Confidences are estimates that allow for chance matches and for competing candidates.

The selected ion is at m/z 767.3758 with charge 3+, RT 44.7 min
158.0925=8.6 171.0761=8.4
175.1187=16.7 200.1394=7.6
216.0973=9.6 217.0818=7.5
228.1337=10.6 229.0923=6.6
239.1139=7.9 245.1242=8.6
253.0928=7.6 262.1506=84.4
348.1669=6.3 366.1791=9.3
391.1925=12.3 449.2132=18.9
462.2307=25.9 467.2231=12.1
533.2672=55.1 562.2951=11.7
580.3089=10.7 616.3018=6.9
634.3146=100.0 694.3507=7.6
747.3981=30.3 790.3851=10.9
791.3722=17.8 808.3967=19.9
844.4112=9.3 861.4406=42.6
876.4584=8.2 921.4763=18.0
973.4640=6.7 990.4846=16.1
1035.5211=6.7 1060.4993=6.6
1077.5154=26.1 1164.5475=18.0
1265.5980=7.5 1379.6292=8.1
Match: LDHTINNLNTSSENLTAAESR (fair); alternatively LDHTINNLNTSSENITAAESR (speculative)
Precursor neutral mass: 2299.106 Da
Labelled peaks for the leading candidate: 175.1187 y1 | 262.1506 y2 | 391.1925 y3 | 462.2307 y4 | 533.2672 y5 | 634.3146 y6 | 747.3981 y7 | 861.4406 y8 | 990.4846 y9 | 1077.5154 y10 | 1164.5475 y11 | 1265.5980 y12 | 1379.6292 y13 | 366.1791 b3 | 467.2231 b4 | 580.3089 b5 | 694.3507 b6 | 808.3967 b7 | 921.4763 b8 | 1035.5211 b9 | 158.0925 y1-NH3 | 245.1242 y2-NH3 | 616.3018 y6-H2O | 844.4112 y8-NH3 | 973.4640 y9-NH3 | 348.1669 b3-H2O | 449.2132 b4-H2O | 562.2951 b5-H2O | 790.3851 b7-H2O | 791.3722 b7-NH3 | 200.1394 int(IN-CO) | 216.0973 int(NT) | 217.0818 int(SE) | 228.1337 int(IN) | 229.0923 int(NN) | 239.1139 int(HT) | 253.0928 int(DH)

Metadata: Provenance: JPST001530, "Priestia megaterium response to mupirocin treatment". The sample comes from Priestia megaterium NBRC 15308 = ATCC 14581. Proteomic analysis of Priestia megaterium cells on a Q Exactive mass spectrometer. Conditions of this sample: strain: NBRC 15308 (ATCC 14581). The digesting enzyme was trypsin. What were the spectra measured on? Q Exactive.